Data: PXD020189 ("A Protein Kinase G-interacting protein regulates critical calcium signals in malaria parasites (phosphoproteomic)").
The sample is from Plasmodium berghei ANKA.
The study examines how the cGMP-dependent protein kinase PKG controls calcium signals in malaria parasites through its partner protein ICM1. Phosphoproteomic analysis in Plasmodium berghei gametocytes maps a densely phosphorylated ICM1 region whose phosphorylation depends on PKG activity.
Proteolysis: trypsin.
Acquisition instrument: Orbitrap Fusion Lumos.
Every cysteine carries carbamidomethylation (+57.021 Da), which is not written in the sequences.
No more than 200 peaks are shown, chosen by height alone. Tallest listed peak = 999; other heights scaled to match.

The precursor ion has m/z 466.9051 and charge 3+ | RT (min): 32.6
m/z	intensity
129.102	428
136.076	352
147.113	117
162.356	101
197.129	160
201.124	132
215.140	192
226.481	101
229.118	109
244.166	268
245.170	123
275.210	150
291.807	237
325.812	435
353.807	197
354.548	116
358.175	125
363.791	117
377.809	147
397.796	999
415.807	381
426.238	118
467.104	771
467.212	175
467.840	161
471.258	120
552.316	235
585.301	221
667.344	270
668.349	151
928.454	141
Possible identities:
1. KNDINFDYNKK, probability 99%
Mods: none | Elemental formula: C62H95N17O20 | Theoretical neutral mass: 1397.6939 Da | Explained intensity: 31% | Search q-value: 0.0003
What each peak is: 129.102 [y1-18], 136.076 [immonium Y], 147.113 [y1], 275.210 [y2], 358.175 [b3], 471.258 [b4], 552.316 [y4], 585.301 [b5], 667.344 [y5], 668.349 [y5 isotope], 928.454 [y7]